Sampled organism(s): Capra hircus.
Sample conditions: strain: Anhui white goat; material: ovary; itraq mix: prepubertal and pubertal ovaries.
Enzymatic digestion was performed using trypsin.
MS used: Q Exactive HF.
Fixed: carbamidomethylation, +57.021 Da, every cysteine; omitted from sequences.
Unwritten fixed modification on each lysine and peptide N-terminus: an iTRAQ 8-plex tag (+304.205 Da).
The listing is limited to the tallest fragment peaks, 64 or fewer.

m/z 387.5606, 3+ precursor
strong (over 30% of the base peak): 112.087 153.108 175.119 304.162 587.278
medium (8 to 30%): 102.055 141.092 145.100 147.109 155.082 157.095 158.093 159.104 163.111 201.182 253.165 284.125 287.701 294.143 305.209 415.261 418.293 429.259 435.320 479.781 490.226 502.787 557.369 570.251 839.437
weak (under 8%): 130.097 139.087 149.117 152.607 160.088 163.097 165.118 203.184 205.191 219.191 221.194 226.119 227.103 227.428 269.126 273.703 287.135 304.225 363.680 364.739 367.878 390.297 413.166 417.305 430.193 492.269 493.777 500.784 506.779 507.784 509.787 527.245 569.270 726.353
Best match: LRPGEER (0.99)
Modified residues: only the fixed ones; Formula: C42[13C]7H85N16[15N]O15; Theoretical neutral mass: 1159.6616 Da; Precursor error: -1.4 ppm; Intensity explained: 52%; Cleavages seen: 6 of 6; Observed mass: 1159.660 Da; Order not fixed by the main ion series: none
What each peak is: 587.28 y5, 175.12 y1, 112.09 Imm-R-NH3, 304.16 y2, 490.23 y4, 418.29 b1, 287.70 b2^2+, 429.26 b5^2+, 570.25 y5-NH3, 102.06 Imm-E, 284.13 internal PGE, 294.14 y5^2+, 557.37 b2-NH3, 158.09 y1-NH3, 155.08 internal PG, 413.17 internal PGEE, 364.74 b4^2+, 493.78 b6^2+, 287.14 y2-NH3, 569.27 y5-H2O, 390.30 a1, 726.35 y6-NH3, 363.68 y6-NH3^2+